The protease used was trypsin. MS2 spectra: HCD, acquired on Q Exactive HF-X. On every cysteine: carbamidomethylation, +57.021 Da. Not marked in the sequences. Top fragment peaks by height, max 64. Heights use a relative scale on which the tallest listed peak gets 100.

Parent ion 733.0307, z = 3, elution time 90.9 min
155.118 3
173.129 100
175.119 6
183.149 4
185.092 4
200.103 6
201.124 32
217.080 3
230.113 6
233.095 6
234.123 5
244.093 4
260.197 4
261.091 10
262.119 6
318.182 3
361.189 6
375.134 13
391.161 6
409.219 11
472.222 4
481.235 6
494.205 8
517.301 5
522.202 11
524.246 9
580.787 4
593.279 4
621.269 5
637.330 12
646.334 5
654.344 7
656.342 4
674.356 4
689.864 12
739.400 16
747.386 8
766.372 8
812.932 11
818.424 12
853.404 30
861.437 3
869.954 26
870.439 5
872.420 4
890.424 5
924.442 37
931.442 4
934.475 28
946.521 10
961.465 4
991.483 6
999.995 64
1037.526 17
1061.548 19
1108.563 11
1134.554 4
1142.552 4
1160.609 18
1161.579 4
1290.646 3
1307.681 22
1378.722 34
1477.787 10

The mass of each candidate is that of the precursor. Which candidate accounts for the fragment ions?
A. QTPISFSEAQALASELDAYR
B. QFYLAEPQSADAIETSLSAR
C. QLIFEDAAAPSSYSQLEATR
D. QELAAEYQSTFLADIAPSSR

The peptide is QTPISFSEAQALASELDAYR (A). Matched b and y ions by option: 13 for A, 2 for B, 1 for C and 1 for D.

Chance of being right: 99%
Assigned peaks:
* 175.119 = y1
* 230.113 = b2
* 409.219 = y3
* 524.246 = y4
* 637.330 = y5
* 656.342 = b6-H2O
* 674.356 = b6
* 766.372 = y6
* 853.404 = y7
* 872.420 = b8-H2O
* 890.424 = b8
* 924.442 = y8
* 961.465 = b9
* 1037.526 = y9
* 1108.563 = y10
* 1142.552 = b11-H2O